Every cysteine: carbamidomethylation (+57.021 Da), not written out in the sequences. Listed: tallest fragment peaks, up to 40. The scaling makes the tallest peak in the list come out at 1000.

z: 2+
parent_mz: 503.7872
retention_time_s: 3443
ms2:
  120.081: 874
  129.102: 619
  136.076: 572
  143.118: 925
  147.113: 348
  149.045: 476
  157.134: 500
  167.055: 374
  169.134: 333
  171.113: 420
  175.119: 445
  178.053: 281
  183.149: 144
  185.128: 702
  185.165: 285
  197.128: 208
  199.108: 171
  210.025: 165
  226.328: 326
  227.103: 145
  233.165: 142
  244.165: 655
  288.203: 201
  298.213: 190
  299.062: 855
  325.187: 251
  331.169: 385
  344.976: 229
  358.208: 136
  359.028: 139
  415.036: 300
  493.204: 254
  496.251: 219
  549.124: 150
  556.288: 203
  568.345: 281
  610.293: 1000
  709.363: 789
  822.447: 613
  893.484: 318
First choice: LALVNFSSR
Estimated confidence: high, 99%
Elemental formula: C45H75N13O13 | Theoretical neutral mass: 1005.5607 Da | Bonds covered: 6 of 8 | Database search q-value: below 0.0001 | Precursor neutral mass: 1005.560 Da
Peak identities: y5 610.293, imm. F 120.081, y6 709.363, b2 185.128, y7 822.447, a2 157.134, y1 175.119, y3-H2O 331.169, y8 893.484, y4 496.251, b3 298.213

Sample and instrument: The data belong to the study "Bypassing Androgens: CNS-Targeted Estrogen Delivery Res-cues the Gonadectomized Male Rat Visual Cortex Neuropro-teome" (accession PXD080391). The sample derives from Rattus norvegicus. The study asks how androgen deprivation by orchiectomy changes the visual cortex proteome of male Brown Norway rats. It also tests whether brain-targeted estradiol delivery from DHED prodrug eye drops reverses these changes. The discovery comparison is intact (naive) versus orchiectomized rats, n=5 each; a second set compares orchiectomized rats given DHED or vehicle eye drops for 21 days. The sample: strain: Brown Norway; material: visual cortex. The sample was digested using trypsin. MS instrument: Orbitrap Exploris 480.